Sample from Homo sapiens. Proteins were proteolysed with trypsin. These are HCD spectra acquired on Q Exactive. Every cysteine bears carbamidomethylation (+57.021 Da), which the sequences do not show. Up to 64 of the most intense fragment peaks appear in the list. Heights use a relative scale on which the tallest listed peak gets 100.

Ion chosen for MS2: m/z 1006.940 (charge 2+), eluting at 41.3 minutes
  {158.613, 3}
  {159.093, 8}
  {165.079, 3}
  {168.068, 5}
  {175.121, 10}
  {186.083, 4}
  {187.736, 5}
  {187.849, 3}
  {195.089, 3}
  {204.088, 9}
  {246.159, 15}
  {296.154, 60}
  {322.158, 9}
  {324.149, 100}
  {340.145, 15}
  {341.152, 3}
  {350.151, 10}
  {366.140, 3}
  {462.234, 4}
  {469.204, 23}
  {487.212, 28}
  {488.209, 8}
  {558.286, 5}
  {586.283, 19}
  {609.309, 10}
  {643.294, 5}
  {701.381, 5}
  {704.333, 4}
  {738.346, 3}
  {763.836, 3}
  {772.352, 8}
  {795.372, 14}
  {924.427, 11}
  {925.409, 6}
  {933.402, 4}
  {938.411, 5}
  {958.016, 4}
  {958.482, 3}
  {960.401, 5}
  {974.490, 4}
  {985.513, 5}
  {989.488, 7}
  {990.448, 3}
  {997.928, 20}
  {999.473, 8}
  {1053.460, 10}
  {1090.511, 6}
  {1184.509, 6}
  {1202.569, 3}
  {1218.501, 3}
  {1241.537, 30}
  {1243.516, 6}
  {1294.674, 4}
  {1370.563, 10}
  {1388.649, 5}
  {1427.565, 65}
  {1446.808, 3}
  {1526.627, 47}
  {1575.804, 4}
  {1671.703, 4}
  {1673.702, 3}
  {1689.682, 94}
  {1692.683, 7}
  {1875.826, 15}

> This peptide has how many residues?
17 amino acid residues.

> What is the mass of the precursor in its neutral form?
The expression (m/z − 1.00728) × 2 evaluates to 2011.865 Da.

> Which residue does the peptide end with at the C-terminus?
R, that is, arginine.

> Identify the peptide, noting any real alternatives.
HWYVGEGMEEGEFSEAR
Estimated probability: 0.99

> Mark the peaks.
{"159.093": "W immonium", "175.121": "y1+", "246.159": "y2+", "296.154": "a2+", "322.158": "int WY-CO", "324.149": "b2+", "350.151": "int WY", "462.234": "y4+", "469.204": "b3-H2O+", "487.212": "b3+", "558.286": "a4+", "586.283": "b4+", "609.309": "y5+", "643.294": "b5+", "738.346": "y6+", "763.836": "y14++", "772.352": "b6+", "795.372": "y7+", "924.427": "y8+", "938.411": "y16++", "960.401": "b8+", "997.928": "p-H2O++", "1053.460": "y9+", "1184.509": "y10+", "1218.501": "b10+", "1241.537": "y11+", "1370.563": "y12+", "1427.565": "y13+", "1526.627": "y14+", "1671.703": "y15-H2O+", "1875.826": "y16+"}

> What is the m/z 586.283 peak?
The ion observed at m/z 586.283 is b4+. It represents the first 4 residues (HWYV), charge 1+.

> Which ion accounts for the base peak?
That peak, m/z 324.149, is b2+: the first 2 residues (HW), charge 1+.